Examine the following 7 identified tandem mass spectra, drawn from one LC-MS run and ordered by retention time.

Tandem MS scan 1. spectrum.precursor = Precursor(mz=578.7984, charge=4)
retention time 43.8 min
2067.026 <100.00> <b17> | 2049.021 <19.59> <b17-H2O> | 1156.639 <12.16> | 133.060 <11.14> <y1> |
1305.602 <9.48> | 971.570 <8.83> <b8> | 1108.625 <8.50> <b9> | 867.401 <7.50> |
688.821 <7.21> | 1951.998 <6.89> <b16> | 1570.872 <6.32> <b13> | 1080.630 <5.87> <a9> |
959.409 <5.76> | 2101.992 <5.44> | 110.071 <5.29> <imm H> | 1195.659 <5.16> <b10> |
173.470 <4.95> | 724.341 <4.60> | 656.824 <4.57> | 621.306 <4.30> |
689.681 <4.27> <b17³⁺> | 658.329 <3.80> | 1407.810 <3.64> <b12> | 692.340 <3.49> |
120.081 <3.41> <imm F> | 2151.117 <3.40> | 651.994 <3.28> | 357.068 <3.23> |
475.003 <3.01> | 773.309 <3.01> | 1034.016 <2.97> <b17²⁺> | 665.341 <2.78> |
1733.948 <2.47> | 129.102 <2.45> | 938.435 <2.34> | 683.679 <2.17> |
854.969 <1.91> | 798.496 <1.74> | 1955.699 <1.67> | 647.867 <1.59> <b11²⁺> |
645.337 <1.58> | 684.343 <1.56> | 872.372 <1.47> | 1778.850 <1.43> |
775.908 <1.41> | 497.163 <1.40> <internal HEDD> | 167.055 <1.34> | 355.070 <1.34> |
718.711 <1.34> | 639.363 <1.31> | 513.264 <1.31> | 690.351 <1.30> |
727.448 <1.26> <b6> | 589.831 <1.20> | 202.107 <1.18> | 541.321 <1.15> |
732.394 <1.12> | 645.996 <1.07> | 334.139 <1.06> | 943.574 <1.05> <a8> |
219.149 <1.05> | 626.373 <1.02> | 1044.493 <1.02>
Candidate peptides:
1. IKDRTLPFHSVIYHEDDIN, probability 0.99
Modified residues: none
Molecular formula: C104H158N28O32
Calculated monoisotopic mass: 2311.1597 Da
Explained intensity: 60%
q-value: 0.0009
Organism: Homo sapiens

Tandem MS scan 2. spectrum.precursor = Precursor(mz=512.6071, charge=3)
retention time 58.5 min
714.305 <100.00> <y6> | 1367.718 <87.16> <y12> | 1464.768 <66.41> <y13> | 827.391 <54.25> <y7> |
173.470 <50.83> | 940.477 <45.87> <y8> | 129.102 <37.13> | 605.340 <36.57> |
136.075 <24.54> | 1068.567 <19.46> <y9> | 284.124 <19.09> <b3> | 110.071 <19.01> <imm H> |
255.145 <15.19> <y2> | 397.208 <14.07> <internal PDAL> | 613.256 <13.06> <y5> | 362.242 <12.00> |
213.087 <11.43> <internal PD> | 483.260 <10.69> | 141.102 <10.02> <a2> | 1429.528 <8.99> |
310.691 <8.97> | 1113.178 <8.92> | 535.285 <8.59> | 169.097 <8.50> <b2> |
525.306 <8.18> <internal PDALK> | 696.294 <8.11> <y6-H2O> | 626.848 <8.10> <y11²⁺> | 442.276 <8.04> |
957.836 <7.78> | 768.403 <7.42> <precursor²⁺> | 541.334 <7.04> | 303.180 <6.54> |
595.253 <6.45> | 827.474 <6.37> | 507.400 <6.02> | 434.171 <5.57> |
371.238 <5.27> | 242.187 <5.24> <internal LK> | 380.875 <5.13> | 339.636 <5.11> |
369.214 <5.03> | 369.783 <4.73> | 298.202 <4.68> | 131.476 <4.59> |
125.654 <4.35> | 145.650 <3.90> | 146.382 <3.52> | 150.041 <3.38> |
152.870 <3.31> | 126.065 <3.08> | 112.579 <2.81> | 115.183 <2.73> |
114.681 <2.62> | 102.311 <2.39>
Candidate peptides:
1. APDALKIITENDHV, probability 0.99
Modified residues: none
Molecular formula: C67H110N18O23
Calculated monoisotopic mass: 1534.7991 Da
Explained intensity: 61%
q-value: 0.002
Organism: Homo sapiens

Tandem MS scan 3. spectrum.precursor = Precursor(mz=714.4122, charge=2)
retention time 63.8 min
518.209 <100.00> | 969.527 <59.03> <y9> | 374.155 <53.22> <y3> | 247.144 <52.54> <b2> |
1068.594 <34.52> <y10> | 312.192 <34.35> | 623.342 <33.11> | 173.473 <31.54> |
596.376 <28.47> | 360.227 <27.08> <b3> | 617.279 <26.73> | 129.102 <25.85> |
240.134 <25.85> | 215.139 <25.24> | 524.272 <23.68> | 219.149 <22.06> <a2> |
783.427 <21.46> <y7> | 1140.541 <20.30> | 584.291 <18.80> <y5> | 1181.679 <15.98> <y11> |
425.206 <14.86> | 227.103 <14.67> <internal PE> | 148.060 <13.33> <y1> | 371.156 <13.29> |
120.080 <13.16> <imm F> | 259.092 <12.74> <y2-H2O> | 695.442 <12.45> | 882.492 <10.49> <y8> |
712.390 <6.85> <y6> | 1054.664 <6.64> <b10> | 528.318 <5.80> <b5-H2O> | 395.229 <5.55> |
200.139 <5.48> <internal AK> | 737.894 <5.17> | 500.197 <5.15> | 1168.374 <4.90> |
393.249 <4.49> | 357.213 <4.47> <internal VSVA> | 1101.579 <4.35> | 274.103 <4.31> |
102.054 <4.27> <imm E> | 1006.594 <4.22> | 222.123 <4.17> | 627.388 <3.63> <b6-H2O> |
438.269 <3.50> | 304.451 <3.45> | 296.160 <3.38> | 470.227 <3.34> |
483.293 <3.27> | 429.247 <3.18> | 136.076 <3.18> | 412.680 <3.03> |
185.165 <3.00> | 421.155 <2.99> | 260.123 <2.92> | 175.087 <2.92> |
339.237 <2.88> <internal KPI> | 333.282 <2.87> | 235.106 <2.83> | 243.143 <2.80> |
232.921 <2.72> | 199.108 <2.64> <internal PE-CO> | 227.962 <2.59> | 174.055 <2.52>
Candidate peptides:
1. VFIVSVAKPIPEE, probability 0.99
Modified residues: none
Molecular formula: C68H110N14O19
Calculated monoisotopic mass: 1426.8072 Da
Explained intensity: 45%
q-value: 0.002
Organism: Homo sapiens

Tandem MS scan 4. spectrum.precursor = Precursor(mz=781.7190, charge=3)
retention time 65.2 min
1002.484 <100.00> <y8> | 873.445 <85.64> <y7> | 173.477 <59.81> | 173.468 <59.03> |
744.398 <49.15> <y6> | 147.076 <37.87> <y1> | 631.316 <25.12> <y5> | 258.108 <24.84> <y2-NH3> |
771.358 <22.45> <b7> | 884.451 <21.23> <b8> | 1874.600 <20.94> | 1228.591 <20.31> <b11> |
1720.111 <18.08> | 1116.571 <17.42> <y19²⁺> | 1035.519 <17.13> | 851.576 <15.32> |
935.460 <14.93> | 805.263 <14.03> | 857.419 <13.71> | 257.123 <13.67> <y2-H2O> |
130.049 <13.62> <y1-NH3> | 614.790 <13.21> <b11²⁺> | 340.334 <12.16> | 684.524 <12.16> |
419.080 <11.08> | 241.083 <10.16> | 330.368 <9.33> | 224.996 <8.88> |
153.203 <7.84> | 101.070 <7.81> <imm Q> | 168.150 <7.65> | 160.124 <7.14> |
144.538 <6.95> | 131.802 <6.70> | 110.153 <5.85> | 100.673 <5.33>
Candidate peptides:
1. (-17.03)-QKSQSTQISQELEELRAEQQ, probability 0.90
Modified residues: cyclisation to pyroglutamate on the N-terminus
Molecular formula: C96H159N29O39
Calculated monoisotopic mass: 2342.1350 Da
Explained intensity: 57%
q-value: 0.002
Organism: Homo sapiens

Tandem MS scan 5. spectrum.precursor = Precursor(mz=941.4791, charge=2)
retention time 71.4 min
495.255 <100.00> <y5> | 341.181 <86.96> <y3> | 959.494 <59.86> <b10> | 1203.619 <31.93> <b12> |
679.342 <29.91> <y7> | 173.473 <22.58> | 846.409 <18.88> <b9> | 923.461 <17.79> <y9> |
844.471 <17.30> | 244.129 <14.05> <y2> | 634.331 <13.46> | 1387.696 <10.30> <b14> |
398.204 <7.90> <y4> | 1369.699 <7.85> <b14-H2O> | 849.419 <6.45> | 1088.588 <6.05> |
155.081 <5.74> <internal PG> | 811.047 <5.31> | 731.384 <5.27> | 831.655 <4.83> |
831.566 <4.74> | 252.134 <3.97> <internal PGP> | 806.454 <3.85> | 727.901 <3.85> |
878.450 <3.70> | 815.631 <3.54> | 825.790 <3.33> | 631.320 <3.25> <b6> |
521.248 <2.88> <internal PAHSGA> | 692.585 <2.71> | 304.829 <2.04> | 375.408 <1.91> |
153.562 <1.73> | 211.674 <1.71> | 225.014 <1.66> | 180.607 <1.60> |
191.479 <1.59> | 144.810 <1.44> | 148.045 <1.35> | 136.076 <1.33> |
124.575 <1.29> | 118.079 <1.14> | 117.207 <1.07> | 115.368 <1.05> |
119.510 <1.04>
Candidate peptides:
1. DPLPAHSGALPFPSPGPPQ, probability 0.90
Modified residues: none
Molecular formula: C87H128N22O25
Calculated monoisotopic mass: 1880.9421 Da
Explained intensity: 76%
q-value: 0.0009
Organism: Homo sapiens

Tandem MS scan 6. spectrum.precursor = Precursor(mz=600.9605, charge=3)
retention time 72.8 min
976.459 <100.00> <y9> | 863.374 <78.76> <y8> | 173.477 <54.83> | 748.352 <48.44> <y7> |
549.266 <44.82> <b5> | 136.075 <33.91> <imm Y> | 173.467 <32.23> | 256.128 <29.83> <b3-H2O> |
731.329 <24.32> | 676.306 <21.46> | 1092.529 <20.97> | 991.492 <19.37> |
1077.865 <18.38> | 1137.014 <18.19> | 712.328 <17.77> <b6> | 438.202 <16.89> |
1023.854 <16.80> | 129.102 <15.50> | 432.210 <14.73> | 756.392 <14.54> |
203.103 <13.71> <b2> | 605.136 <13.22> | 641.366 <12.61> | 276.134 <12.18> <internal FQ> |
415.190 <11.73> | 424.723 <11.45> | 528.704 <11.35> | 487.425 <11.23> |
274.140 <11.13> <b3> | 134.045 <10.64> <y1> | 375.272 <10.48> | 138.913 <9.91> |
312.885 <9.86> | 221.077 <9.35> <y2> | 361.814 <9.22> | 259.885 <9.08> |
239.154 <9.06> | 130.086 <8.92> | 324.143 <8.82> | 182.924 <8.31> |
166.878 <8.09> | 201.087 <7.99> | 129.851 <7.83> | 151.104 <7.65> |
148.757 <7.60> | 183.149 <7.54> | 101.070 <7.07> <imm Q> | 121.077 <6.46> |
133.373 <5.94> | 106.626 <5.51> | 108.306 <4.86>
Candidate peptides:
1. TTAFQYIIDNKGIDSD, probability 0.99
Modified residues: none
Molecular formula: C79H121N19O29
Calculated monoisotopic mass: 1799.8578 Da
Explained intensity: 45%
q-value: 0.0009
Organism: Homo sapiens

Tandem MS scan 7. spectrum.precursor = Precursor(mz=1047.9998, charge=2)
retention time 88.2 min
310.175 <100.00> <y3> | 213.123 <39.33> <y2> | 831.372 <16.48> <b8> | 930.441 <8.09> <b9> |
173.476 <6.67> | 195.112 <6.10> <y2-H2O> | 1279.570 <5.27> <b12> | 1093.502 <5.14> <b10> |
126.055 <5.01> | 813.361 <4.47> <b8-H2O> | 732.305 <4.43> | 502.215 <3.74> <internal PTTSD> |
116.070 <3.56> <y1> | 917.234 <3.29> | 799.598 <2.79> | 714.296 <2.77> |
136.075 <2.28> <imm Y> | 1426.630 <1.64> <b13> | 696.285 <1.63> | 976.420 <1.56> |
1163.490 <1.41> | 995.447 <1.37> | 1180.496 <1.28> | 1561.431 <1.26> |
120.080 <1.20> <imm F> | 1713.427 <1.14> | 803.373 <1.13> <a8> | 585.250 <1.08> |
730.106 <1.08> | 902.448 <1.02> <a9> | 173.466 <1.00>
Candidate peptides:
1. VPTTSDTEVYGEFYPVPPP, probability 0.90
Modified residues: none
Molecular formula: C98H139N19O32
Calculated monoisotopic mass: 2093.9834 Da
Explained intensity: 84%
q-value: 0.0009
Organism: Homo sapiens

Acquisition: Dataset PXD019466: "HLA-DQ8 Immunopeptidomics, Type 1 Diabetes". Organism(s): Homo sapiens. Conditions of this sample: material: B lymphoblastoid cells (EBV-transformed), HLA-DQ8 immunopurified peptides; extract: anti-HLA-DQ immunoaffinity, acid elution. The peptides were analyzed without enzymatic digestion. Spectra from Orbitrap Fusion.